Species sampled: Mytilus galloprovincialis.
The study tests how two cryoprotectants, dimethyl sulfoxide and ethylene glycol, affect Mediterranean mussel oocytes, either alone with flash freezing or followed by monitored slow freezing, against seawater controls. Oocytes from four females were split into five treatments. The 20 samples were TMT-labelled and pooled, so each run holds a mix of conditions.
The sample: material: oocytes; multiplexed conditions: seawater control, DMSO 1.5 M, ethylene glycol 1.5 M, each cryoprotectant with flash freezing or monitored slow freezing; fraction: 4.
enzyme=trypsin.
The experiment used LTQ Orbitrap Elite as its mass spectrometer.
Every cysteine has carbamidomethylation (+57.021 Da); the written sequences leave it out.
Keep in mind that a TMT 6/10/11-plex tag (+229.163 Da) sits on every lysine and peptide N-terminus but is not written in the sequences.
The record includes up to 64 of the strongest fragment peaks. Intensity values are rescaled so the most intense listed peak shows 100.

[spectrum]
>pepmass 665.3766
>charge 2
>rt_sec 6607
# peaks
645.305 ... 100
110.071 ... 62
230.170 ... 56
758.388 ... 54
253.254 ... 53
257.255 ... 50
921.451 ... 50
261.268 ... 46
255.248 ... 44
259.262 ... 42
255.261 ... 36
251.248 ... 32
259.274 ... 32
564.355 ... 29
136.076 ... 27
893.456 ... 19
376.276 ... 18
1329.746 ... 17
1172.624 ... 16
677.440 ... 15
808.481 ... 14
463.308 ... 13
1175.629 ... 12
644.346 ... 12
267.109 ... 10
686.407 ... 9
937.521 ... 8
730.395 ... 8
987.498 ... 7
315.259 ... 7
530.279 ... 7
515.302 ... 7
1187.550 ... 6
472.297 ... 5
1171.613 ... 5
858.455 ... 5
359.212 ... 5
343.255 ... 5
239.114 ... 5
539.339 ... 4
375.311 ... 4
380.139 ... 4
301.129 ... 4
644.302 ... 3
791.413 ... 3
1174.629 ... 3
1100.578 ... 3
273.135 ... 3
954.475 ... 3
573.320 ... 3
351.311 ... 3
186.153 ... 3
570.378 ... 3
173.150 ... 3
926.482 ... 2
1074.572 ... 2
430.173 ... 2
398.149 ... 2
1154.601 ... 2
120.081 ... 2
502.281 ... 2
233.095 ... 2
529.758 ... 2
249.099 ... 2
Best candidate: IEGDFYK [probable]
Mods: only the fixed ones
Formula: C57[13C]8H98N10[15N]2O17
Calculated monoisotopic mass: 1328.7382 Da
Explained intensity: 18%
Backbone bonds with an ion: 5 of 6
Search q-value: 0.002
Order taken from the database: G3-D4
Fragment ions: 376.276 y1, 539.339 y2, 686.407 y3, 858.455 y5, 987.498 y6, 343.255 b1, 472.297 b2, 644.346 b4, 791.413 b5, 954.475 b6, 315.259 a1, 926.482 a6, 1329.746 prec, 120.081 imm. F, 136.076 imm. Y, 230.170 cleaved tag
Looks chimeric with: EGNDLYHEMITSK [z=3] - 463.308 y2, 530.279 b3, 564.355 y3, 645.305 b4, 677.440 y4, 758.388 b5, 808.481 y5, 921.451 b6, 937.521 y6, 1187.550 b8